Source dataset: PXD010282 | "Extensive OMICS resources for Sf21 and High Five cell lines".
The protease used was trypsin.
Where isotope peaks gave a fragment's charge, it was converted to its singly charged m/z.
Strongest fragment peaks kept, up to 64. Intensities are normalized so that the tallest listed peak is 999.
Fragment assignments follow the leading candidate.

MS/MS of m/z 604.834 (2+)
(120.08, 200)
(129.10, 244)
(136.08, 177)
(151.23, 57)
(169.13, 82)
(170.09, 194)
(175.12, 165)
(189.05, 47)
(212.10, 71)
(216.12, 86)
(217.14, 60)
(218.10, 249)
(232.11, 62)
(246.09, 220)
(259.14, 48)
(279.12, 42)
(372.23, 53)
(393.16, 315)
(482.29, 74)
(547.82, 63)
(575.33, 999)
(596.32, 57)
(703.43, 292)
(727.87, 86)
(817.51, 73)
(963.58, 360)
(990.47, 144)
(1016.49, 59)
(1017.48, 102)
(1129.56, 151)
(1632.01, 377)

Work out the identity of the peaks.
y5 = 575.33, y8 = 963.58, b3 = 393.16, y6 = 703.43, a2 = 218.10, b2 = 246.09, immonium F = 120.08, y1 = 175.12, y8++ = 482.29, y9++ = 547.82, parent-NH3++ = 596.32, internal-MF = 279.12

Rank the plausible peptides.
#1 NMFLKPGFVR [secure]